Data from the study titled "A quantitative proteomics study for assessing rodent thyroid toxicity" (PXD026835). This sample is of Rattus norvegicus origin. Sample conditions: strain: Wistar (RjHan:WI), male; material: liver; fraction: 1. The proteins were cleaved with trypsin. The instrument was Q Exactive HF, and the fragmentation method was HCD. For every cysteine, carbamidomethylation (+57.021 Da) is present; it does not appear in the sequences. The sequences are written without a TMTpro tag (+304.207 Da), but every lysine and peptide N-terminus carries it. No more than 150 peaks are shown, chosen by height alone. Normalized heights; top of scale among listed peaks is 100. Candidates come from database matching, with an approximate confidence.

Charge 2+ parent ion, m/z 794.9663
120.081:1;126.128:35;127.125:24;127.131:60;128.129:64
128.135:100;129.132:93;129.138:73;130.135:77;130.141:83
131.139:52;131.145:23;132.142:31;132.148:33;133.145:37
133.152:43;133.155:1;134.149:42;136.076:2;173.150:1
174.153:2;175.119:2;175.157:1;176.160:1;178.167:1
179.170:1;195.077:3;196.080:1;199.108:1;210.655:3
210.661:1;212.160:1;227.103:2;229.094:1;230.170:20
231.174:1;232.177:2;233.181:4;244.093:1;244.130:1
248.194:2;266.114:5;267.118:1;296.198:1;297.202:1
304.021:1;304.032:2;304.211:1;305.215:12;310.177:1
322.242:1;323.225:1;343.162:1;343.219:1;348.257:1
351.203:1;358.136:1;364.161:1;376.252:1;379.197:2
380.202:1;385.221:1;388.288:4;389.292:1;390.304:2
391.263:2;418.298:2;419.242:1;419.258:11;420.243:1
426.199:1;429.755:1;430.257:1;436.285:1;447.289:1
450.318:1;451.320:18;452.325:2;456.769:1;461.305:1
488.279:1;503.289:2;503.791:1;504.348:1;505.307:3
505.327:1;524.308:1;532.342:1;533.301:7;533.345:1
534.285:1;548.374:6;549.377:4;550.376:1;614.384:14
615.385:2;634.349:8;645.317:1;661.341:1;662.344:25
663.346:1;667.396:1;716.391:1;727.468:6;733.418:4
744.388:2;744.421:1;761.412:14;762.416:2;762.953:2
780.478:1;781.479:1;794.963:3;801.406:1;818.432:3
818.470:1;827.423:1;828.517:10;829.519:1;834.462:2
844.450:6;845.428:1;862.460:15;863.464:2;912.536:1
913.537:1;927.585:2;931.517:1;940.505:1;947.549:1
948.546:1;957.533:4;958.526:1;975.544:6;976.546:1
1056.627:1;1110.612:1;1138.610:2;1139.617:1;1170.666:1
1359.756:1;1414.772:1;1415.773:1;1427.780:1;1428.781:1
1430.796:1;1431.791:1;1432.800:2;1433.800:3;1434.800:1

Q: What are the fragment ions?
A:
y1: 451.320
y2: 614.384
y3: 727.468
y4: 828.517
y5: 927.585
y6: 1056.627
y7: 1170.666
b1: 419.258
b2: 533.301
b3: 662.344
b4: 761.412
b5: 862.460
b6: 975.544
b7: 1138.610
b3-NH3: 645.317
b4-NH3: 744.388
b5-H2O: 844.450
b5-NH3: 845.428
b6-H2O: 957.533
a1: 391.263
a2: 505.307
a3: 634.349
a4: 733.418
a5: 834.462
a6: 947.549
a7: 1110.612
p^2+: 794.963
internal NE: 244.093
internal NEV: 343.162
Imm-Y: 136.076
whole tag: 305.215
tag reporter: 126.128
tag reporter: 127.125
tag reporter: 127.131
tag reporter: 128.129
tag reporter: 128.135
tag reporter: 129.132
tag reporter: 129.138
tag reporter: 130.135
tag reporter: 130.141
tag reporter: 131.139
tag reporter: 131.145
tag reporter: 132.142
tag reporter: 132.148
tag reporter: 133.145
tag reporter: 133.152
tag reporter: 133.155
tag reporter: 134.149
y1 iso1: 452.325
y2 iso1: 615.385
b3 iso1: 663.346
b4 iso1: 762.416
y4 iso1: 829.519
b5 iso1: 863.464
a6 iso1: 948.546
b6 iso1: 976.546
b7 iso1: 1139.617

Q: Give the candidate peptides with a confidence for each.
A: NNEVTLYK [99%]